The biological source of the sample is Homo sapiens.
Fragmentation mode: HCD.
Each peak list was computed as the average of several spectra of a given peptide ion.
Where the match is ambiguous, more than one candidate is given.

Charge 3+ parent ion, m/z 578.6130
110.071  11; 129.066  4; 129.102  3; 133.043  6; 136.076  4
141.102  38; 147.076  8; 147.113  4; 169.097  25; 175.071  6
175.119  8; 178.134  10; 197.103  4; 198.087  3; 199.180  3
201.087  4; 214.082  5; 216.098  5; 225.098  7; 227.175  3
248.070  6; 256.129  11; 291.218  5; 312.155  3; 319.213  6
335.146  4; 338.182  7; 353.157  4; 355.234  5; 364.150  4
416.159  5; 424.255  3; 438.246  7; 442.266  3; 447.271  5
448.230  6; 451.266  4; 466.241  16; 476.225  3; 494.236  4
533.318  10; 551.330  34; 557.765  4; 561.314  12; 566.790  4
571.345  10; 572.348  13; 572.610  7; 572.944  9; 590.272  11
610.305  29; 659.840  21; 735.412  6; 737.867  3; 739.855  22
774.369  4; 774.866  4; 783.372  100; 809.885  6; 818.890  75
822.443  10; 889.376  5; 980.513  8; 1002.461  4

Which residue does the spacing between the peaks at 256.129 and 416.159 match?
Measured gap 160.030 versus residue mass 160.031: a match to cysteine (C) with carbamidomethylation.

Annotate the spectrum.
m/z 175.119: y1
m/z 590.272: y5
m/z 566.790: y9 2+
m/z 610.305: y10 2+
m/z 659.840: y11 2+
m/z 739.855: y12 2+
m/z 783.372: y13 2+
m/z 818.890: y14 2+
m/z 169.097: b2
m/z 256.129: b3
m/z 416.159: b4
m/z 889.376: y7-NH3
m/z 1002.461: y8-NH3
m/z 774.369: y13-H2O 2+
m/z 809.885: y14-H2O 2+
m/z 141.102: a2
m/z 572.610: precursor-H2O 3+
m/z 199.180: internal LL-CO
m/z 227.175: internal LL
m/z 248.070: internal SC(cam)
m/z 133.043: immonium C(cam)
m/z 572.944: precursor-H2O 3+ M+1
m/z 774.866: y13-H2O 2+ M+1

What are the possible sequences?
PASC(cam)VSLLC(cam)RPAC(cam)SR, firm

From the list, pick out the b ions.
b2, b3 and b4.

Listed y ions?
y1, y5, y9, y10, y11, y12, y13 and y14.